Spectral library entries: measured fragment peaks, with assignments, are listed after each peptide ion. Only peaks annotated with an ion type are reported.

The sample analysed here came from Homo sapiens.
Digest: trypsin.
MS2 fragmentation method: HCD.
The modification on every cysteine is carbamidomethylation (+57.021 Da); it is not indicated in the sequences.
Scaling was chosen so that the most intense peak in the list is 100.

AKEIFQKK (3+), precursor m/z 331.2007
101.071   6% [imm. Q]
120.080   72% [imm. F]
129.102   100% [y1-H2O]
130.086   13% [y1-NH3]
147.112   21% [y1]
200.138   8% [b2]
275.206   12% [y2]
275.670   5% [y4++]
329.180   6% [b3]
371.227   6% [internal-KEI]
385.253   6% [y3-H2O]
386.237   10% [y3-NH3]
387.726   13% [y6-H2O++]
403.265   6% [y3]
460.781   7% [y7++]
550.331   16% [y4]
Confidence: 99%